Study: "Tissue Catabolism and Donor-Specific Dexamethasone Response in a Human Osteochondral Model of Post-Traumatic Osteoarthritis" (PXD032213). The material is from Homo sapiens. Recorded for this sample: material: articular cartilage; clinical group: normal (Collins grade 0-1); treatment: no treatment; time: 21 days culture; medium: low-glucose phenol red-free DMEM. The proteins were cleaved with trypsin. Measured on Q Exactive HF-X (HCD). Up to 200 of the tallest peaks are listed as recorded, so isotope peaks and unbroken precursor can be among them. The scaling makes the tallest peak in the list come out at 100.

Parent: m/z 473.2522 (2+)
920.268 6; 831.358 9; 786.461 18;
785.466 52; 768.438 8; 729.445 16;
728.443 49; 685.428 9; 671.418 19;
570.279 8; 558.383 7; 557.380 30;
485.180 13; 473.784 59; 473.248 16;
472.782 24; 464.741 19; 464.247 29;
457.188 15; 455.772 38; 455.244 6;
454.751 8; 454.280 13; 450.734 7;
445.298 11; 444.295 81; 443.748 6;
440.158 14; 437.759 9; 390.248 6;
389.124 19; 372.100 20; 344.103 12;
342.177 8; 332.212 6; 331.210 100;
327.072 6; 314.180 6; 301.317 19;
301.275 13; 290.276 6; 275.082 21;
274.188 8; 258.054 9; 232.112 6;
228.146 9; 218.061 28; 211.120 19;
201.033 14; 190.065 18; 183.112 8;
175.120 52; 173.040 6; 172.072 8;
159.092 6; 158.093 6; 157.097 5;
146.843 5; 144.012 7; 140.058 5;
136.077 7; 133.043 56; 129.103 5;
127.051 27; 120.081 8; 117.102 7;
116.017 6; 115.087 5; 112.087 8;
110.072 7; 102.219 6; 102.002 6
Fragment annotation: 175.120 [y_1]; 274.188 [y_2]; 331.210 [y_3]; 444.295 [y_4]; 557.380 [y_5]; 671.418 [y_6]; 728.443 [y_7]; 785.466 [y_8]; 218.061 [b_2]; 275.082 [b_3]; 389.124 [b_4]; 158.093 [y_1-17]; 314.180 [y_3-17]; 768.438 [y_8-17]; 372.100 [b_4-17]; 485.180 [b_5-17]; 133.043 [a_1]; 190.065 [a_2]; 464.247 [p-18^2]; 464.741 [p-17^2]; 473.248 [p^2]; 129.103 [internal GV-28]; 157.097 [internal GV]; 172.072 [internal GN]; 342.177 [internal GGNL]; 112.087 [immonium R-17]; 332.212 [y_3 iso1]; 445.298 [y_4 iso1]; 558.383 [y_5 iso1]; 729.445 [y_7 iso1]
Match: C[Carbamidomethyl]GGNLLGVR, probability 99%
Mods: carbamidomethylation on C1 | Formula: C38H68N14O12S | Calculated monoisotopic mass: 944.4862 Da | Error: +3.9 ppm | Intensity explained: 60% | Bonds covered: 8 of 8 | Cleavage: one end was not made by the enzyme | Residues the ladder does not order: none